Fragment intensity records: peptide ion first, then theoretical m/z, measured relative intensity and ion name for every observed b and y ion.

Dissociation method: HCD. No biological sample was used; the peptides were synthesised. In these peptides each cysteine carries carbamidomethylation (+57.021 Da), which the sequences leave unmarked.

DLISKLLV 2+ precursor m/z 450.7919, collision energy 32
118.086 | 0.340 [y1],
229.118 | 1.000 [b2],
231.170 | 0.130 [y2],
336.736 | 0.070 [y6^2+],
342.202 | 0.130 [b3],
344.254 | 0.080 [y3],
429.234 | 0.070 [b4],
472.349 | 0.220 [y4],
557.329 | 0.050 [b5],
559.381 | 0.870 [y5],
670.413 | 0.270 [b6],
672.465 | 0.560 [y6],
783.497 | 0.070 [b7]

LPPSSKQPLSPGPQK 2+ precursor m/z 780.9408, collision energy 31
211.144 | 0.200 [b2],
308.197 | 0.020 [b3],
372.224 | 0.040 [y3],
429.246 | 0.030 [y4],
526.298 | 0.260 [y5],
610.356 | 0.030 [b6],
613.330 | 0.070 [y6],
675.872 | 0.180 [y13^2+],
724.399 | 1.000 [y14^2+],
738.414 | 0.080 [b7],
823.467 | 0.230 [y8],
948.551 | 0.030 [b9],
951.526 | 0.060 [y9],
1035.583 | 0.060 [b10],
1079.621 | 0.030 [y10],
1166.653 | 0.030 [y11],
1253.685 | 0.040 [y12],
1350.738 | 0.380 [y13]

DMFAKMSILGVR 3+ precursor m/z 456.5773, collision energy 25
175.119 | 0.050 [y1],
222.650 | 0.080 [y4^2+],
247.075 | 0.180 [b2],
274.187 | 0.030 [y2],
331.209 | 0.510 [y3],
394.143 | 0.030 [b3],
444.293 | 0.540 [y4],
452.276 | 0.180 [y8^2+],
465.180 | 0.030 [b4],
487.794 | 0.210 [y9^2+],
557.377 | 0.060 [y5],
561.329 | 1.000 [y10^2+],
644.409 | 0.160 [y6],
724.316 | 0.030 [b6],
775.449 | 0.180 [y7],
811.348 | 0.170 [b7],
903.544 | 0.030 [y8],
924.432 | 0.090 [b8]

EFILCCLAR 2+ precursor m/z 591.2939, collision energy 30
175.119 | 0.180 [y1],
246.156 | 0.070 [y2],
277.118 | 0.390 [b2],
340.154 | 0.060 [y5^2+],
359.240 | 0.080 [y3],
390.202 | 0.110 [b3],
396.696 | 0.100 [y6^2+],
453.238 | 0.020 [y7^2+],
519.271 | 0.310 [y4],
679.301 | 0.950 [y5],
792.385 | 1.000 [y6],
905.470 | 0.420 [y7]